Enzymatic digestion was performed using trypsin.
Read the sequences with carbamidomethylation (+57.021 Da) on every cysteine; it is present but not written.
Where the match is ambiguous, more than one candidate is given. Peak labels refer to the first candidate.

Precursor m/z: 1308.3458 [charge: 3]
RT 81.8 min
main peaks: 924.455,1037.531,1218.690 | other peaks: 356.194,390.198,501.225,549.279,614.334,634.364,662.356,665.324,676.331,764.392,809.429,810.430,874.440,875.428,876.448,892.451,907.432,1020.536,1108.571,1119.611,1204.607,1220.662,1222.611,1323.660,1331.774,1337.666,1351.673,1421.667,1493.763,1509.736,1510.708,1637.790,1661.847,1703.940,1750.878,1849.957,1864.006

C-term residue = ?
K, lysine.

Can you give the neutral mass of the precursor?
Subtract 1.00728 from the m/z and multiply the result by 3: 3922.016 Da.

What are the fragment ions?
y3 +NEK 390.20; y5 +FQ 665.32; y6 +V 764.39; y7 +Q 892.45; y8 +K 1020.54; y9 +V 1119.61; y10 +V 1218.69; y11 +I 1331.77; b5 549.28; b6 +L 662.36; b7 +F 809.43; b8 +D 924.46; b9 +I 1037.53; b10 +A 1108.57; b11 +N 1222.61; b12 +E 1351.67; b12^2 676.33; b14 +SA 1509.74; b15 +Q 1637.79; b16 +L 1750.88; y4-NH3 501.23; y7-H2O 874.44; y7-NH3 875.43; b8-NH3 907.43; b11-H2O 1204.61; b13-NH3 1421.67; a6 634.36; a12 1323.66; internal-QLN 356.19

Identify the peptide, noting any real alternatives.
RYASALFDIANESAQLNQVEEELIVVKQVFQNEK, near certain

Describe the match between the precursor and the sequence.
+1.1 ppm, based on a calculated m/z of 1308.3444.